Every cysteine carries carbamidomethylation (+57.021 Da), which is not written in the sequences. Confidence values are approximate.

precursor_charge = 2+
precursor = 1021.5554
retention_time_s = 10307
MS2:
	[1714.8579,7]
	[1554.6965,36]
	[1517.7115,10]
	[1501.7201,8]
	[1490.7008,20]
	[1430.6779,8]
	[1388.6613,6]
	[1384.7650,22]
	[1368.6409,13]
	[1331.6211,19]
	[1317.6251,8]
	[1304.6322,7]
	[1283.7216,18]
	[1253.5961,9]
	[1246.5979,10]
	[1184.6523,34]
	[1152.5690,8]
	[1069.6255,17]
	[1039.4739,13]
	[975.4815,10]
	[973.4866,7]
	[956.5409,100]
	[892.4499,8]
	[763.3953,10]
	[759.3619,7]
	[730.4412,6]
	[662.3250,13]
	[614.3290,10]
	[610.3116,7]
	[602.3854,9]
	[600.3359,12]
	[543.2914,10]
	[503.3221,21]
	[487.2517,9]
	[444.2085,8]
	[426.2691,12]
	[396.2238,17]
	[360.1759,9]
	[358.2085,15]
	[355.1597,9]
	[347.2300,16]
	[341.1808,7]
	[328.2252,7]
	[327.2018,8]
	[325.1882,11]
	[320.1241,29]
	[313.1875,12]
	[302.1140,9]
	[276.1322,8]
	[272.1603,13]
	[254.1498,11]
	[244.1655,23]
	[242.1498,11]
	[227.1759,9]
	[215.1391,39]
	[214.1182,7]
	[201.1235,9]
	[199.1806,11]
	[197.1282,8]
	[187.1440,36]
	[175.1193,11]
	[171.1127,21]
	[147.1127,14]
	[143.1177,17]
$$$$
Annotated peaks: 147.1127: y1, 347.2300: y3, 503.3221: y5, 602.3854: y6, 730.4412: y7, 956.5409: y9, 1069.6255: y10, 1184.6523: y11, 1283.7216: y12, 1384.7650: y13, 1714.8579: y16, 215.1391: b2, 328.2252: b3, 973.4866: b9, 197.1282: b2-18, 187.1440: a2, 355.1597: int(PEQ), 444.2085: int(LSN(+0.98)Q)
Peptide: TILSN(+0.98)QTVDIPEQVGVSLK (confidence 0.55); else TILSNQ(+0.98)TVDIPEQVGVSLK (confidence 0.40)

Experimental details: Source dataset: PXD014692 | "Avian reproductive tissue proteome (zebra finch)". organism=Taeniopygia guttata. enzyme=trypsin. Mass spectrometer: Q Exactive. Fragmentation method: HCD.